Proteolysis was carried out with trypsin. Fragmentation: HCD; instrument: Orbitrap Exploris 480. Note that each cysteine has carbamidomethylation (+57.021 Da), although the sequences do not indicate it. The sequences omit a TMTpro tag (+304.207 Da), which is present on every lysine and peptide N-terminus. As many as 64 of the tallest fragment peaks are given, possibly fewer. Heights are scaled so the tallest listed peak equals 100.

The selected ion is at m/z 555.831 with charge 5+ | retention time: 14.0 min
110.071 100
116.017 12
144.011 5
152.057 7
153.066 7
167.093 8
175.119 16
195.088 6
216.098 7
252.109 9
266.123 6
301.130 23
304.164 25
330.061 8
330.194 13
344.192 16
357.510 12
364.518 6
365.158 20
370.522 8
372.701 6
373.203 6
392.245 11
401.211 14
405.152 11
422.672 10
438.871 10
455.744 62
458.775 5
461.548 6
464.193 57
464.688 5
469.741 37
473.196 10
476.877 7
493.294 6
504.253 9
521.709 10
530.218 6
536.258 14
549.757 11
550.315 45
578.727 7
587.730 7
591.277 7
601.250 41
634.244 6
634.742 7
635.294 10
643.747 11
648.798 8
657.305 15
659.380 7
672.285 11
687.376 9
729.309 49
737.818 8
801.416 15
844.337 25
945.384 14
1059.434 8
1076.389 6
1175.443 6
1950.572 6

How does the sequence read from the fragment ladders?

Precursor: m/z 555.831; charge: 5+; neutral mass: 2774.119 Da.

The y ladder begins at 19.018 (water plus a proton) and is read from the C-terminus:
y1 175.119: +156.101 = R
y2 304.164: +129.045 = E
y3 464.193: +160.029 = C(+57.02)
y4 601.250: +137.057 = H
y5 672.285: +71.035 = A
y6 729.309: +57.024 = G
y7 844.337: +115.028 = D
y8 945.384: +101.047 = T
y9 1059.434: +114.050 = N
The last y ion falls 1715.69 short of MH+, which corresponds to unidentified residues

b ladder, read from the N-terminal end, beginning with a proton (1.007):
b1 392.245: +391.238 = S with the terminal +304.21
b2 493.294: +101.049 = T
b3 550.315: +57.021 = G
b4 687.376: +137.061 = H
b? 801.416: +114.040 = maybe N, or G + G

Across the two ladders, b 801.416 to the complement of y 1059.434: 915.28 = unidentified residues

Sequence with mass gaps: STGH(114.040 Da)(915.28 Da)NTDGAHCER.

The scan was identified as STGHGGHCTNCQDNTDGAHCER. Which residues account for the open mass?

114.040: GG, 114.043 by calculation
915.28: HC[Carbamidomethyl]TNC[Carbamidomethyl]QD, 915.296 by calculation
Total: 2774.126 Da calculated, 2774.119 Da from the precursor.

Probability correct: 0.99
Explained peaks: y1 +R (175.119); y2 +E (304.164); y3 +C (464.193); y4 +H (601.250); y4²⁺ (301.130); y5 +A (672.285); y6 +G (729.309); y6²⁺ (365.158); y7 +D (844.337); y7²⁺ (422.672); y8 +T (945.384); y8²⁺ (473.196); y9 +N (1059.434); y9²⁺ (530.218); y10²⁺ +D (587.730); b1 +S (392.245); b2 +T (493.294); b3 +G (550.315); b4 +H (687.376); b4²⁺ (344.192); b5²⁺ +G (372.701); b6 +G (801.416); b6²⁺ (401.211); b7²⁺ +H (469.741); b8²⁺ +C (549.757); b10²⁺ +TN (657.305); y8-NH3²⁺ (464.688); y9-NH3²⁺ (521.709); y10-H2O²⁺ (578.727); b9-H2O²⁺ (591.277); a4 (659.380); int GH-CO (167.093); int GH (195.088); int TN (216.098); int GHG (252.109); int GAH (266.123); immonium H (110.071)